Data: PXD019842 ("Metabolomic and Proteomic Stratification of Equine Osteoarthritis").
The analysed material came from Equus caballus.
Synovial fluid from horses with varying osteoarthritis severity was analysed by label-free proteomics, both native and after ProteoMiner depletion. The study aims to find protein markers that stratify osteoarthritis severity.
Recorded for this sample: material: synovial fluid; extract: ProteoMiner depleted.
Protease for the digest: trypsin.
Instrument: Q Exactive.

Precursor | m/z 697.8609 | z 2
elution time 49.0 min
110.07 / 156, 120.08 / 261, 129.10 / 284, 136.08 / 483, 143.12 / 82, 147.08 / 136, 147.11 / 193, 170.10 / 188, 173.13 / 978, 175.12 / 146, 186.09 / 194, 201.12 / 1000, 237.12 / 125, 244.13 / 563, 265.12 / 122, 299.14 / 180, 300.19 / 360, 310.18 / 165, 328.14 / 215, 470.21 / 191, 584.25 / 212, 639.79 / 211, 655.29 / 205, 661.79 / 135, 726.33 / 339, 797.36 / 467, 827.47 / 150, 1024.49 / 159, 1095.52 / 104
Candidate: SLVANLAAANC[Carbamidomethyl]YK
Estimated probability: 0.99
Chemical formula: C60H99N17O19S; Monoisotopic mass: 1393.7024 Da; Explained intensity: 67%; Backbone bonds with an ion: 10 of 12; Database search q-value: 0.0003
Peak annotations: 147.11 y1 +K | 310.18 y2 +Y | 470.21 y3 +C[Carbamidomethyl] | 584.25 y4 +N | 655.29 y5 +A | 726.33 y6 +A | 797.36 y7 +A | 1024.49 y9 +NL | 1095.52 y10 +A | 201.12 b2 +SL | 300.19 b3 +V | 129.10 y1-H2O | 173.13 a2 | 186.09 AN internal | 136.08 Imm-Y